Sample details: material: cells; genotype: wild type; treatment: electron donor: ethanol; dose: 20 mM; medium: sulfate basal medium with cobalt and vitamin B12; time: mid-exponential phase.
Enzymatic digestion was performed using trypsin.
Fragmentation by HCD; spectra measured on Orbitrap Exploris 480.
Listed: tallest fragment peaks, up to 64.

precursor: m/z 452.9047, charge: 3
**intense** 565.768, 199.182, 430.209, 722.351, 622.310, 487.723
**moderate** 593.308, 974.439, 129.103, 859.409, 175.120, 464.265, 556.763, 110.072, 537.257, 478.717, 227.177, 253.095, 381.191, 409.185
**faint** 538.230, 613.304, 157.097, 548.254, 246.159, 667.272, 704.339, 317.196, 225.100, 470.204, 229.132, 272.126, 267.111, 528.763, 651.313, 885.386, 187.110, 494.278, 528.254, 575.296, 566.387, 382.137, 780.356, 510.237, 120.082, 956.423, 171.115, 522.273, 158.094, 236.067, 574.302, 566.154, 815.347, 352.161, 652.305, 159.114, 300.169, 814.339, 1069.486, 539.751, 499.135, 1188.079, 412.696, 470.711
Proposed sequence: LLGVDHEEFAAR
Match confidence: firm, 99%
Molecular formula: C60H93N17O19 | Theoretical neutral mass: 1355.6834 Da | Backbone bonds with an ion: 11 of 11 | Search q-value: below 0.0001 | From protein: DUF4115 domain-containing protein (C3Y92_09955, A0A4P6HNC2) | Measured neutral mass: 1355.692 Da
Peak labels:
565.768,y10++
199.182,a2
430.209,y7++
722.351,y6
622.310,y11++
487.723,y8++
593.308,y5
974.439,y8
129.103,int(GV-CO)
859.409,y7
175.120,y1
464.265,y4
556.763,y10-H2O++
110.072,imm H
537.257,y9++
478.717,y8-H2O++
227.177,b2
253.095,int(DH)
409.185,int(GVDH)
613.304,y11-H2O++
157.097,int(GV)
246.159,y2
704.339,y6-H2O
317.196,y3
225.100,int(DH-CO)
229.132,y2-NH3
272.126,int(GVD)
267.111,int(HE)
528.254,y9-H2O++
575.296,y5-H2O
382.137,int(DHE)
120.082,imm F
956.423,y8-H2O
171.115,int(LG)
158.094,y1-NH3
352.161,int(VDH)
300.169,y3-NH3